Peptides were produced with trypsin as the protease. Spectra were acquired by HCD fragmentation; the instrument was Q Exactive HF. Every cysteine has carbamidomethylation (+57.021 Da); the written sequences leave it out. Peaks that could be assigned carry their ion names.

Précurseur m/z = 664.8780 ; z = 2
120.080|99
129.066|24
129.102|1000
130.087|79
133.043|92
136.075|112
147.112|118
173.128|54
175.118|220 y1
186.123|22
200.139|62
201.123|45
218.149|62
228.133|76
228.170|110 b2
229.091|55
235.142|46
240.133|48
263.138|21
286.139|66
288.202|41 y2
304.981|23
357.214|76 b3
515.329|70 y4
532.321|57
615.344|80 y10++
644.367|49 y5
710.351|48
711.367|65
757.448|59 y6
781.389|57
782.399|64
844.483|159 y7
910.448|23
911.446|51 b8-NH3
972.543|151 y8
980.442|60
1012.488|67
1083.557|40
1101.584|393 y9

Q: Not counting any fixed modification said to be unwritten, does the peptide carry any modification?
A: None.

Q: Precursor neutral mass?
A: Mass (neutral) 1327.741 Da, computed as (m/z − 1.00728) × 2.

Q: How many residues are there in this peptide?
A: Peptide length = 11 residues.

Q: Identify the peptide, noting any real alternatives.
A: VKEQSLENLIR
Confidence: 99%

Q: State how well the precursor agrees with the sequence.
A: Theory gives m/z 664.8803; the error is then -3.4 ppm.

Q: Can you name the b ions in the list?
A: b2 and b3.

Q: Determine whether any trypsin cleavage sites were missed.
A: The enzyme failed to cut after K2, giving a count of 1.